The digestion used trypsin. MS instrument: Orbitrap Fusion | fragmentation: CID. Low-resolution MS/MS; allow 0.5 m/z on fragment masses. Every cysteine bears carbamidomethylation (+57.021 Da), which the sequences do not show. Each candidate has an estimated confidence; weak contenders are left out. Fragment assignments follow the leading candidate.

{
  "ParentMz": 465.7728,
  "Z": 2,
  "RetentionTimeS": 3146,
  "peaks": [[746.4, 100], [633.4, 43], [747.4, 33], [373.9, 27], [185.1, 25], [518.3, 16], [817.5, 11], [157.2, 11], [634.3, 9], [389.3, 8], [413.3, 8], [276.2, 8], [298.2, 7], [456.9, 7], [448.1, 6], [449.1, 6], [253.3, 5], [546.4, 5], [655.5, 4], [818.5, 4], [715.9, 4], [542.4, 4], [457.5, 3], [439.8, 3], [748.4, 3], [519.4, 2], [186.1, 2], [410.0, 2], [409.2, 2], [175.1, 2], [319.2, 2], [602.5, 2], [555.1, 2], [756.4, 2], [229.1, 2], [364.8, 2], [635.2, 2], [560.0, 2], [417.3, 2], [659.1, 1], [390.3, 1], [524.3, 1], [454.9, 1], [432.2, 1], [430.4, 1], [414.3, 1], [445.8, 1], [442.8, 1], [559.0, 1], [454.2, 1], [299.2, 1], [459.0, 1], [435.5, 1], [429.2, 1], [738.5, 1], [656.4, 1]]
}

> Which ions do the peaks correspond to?
175.1 y_1+ | 276.2 y_2+ | 389.3 y_3+ | 518.3 y_4+ | 633.4 y_5+ | 746.4 y_6+ | 373.9 y_6++ | 817.5 y_7+ | 409.2 y_7++ | 185.1 b_2+ | 298.2 b_3+ | 413.3 b_4+ | 542.4 b_5+ | 655.5 b_6+ | 157.2 a_2+ or y_1-H2O+ | 456.9 precursor-H2O++ | 390.3 y_3+ iso1 | 414.3 b_4+ iso1 | 519.4 y_4+ iso1 | 634.3 y_5+ iso1 | 656.4 b_6+ iso1 | 747.4 y_6+ iso1 | 818.5 y_7+ iso1

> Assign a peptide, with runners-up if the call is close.
LALDELTR (firm)

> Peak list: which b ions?
b2, b3, b4, b5 and b6.

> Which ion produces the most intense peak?
The peak at m/z 746.4 is y_6+: the last 6 residues (LDELTR), charge 1+.

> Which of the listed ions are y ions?
y1, y2, y3, y4, y5, y6 and y7.

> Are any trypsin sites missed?
Missed cleavages: none.